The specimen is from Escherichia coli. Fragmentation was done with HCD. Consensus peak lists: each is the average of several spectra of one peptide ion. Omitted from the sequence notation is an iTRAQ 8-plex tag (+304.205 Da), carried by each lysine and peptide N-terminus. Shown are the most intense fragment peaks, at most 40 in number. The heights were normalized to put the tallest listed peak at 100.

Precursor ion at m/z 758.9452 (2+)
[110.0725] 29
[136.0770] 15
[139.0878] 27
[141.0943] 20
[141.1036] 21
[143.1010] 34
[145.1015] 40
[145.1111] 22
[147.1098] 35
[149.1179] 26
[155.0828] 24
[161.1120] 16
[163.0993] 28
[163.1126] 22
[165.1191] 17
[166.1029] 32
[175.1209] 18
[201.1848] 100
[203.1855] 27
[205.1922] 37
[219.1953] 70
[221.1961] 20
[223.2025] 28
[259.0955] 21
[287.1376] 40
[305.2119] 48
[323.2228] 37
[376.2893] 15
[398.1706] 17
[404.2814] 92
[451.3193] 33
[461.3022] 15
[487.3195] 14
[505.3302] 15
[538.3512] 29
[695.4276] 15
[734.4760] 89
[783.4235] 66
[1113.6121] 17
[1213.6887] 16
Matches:
1. VTYDPVSK [0.99]
Modifications: only the fixed ones; Elemental formula: C55[13C]14H113N15[15N]2O20; Intensity explained: 34%; Protein match: Signal peptidase I (lepB, P00803); Location: 156-163
Explained peaks:
| m/z | ion |
|---|---|
| 136.0770 | imm. Y |
| 305.2119 | tag ion |
| 376.2893 | a1 |
| 404.2814 | b1 |
| 451.3193 | y1 |
| 487.3195 | b2-H2O |
| 505.3302 | b2 |
| 538.3512 | y2 |
| 734.4760 | y4 |
| 783.4235 | b4 |
| 1113.6121 | y7 |